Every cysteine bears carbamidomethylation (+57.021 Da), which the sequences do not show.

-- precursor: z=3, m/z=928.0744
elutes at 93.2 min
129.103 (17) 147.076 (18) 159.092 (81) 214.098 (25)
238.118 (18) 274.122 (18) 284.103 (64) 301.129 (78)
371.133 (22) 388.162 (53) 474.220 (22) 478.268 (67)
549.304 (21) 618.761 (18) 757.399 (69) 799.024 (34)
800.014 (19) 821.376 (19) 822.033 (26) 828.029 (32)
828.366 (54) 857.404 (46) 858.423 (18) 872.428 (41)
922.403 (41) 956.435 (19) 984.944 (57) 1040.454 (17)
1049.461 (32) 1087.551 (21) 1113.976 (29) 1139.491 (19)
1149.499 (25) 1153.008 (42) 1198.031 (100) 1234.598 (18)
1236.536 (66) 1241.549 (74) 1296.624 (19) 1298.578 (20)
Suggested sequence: WNSPAEEGSSDCEVFSKN[+0.9840]HAAPFSK
Posterior probability: 99%
Modified residues: deamidation on N18 | Elemental formula: C120H172N32O43S | Theoretical neutral mass: 2781.1977 Da | Precursor error: +1.3 ppm | Species: Homo sapiens | Precursor neutral mass: 2781.201 Da
Matched peaks: 129.103 [y1-H2O+]; 159.092 [immonium W]; 284.103 [b2-NH3+]; 301.129 [b2+]; 371.133 [b3-NH3+]; 388.162 [b3+]; 478.268 [y4+]; 549.304 [y5+]; 757.399 [y7+]; 799.024 [y22+++]; 828.029 [y23+++]; 828.366 [y23+++ iso1]; 872.428 [y8+]; 922.403 [prec-NH3+++]; 956.435 [y17++]; 984.944 [y18++]; 1040.454 [y19-H2O++]; 1049.461 [y19++]; 1087.551 [y10+]; 1113.976 [y20++]; 1149.499 [y21++]; 1198.031 [y22++]; 1241.549 [y23++]; 1298.578 [y24++]

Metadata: The sample analysed here came from Homo sapiens. The sample: material: prostate tissue, FFPE radical prostatectomy; extract: whole cell protein extract, FASP digest; method: super-SILAC spike-in, SAX fractionation, Q Exactive. The proteins had been digested by trypsin. The method of fragmentation was HCD.